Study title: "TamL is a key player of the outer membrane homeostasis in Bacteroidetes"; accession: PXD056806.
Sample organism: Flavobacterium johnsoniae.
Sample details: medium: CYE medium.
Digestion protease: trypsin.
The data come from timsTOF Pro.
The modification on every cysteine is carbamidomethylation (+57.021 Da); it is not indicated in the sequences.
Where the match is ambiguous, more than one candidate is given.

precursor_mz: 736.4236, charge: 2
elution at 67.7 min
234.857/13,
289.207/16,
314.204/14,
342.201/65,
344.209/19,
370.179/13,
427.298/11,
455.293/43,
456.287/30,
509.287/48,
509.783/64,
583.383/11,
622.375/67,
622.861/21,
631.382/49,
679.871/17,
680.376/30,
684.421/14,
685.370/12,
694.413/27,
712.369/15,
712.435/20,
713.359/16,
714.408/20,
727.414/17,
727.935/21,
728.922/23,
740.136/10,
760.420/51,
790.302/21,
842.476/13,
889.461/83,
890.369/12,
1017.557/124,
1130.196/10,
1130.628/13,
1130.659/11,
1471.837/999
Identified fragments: y5 (631.38); y6 (760.42); y7 (889.46); y8 (1017.56); y8^2 (509.29); y9 (1130.63); y10^2 (622.38); y11^2 (679.87); b3 (342.20); b4 (455.29); b5 (583.38); b6 (712.44); b6-H2O (694.41); a3 (314.20); prec-H2O^2 (727.41); prec (1471.84)
Shortlist:
* IDLIKEELTEIR 99%
Molecular formula: C65H114N16O22 | Calculated mass: 1470.8294 Da | Share of listed intensity explained: 80% | From protein: DNA gyrase subunit A (gyrA, A5FGR8) | Residues: 462-473 | Species: Flavobacterium johnsoniae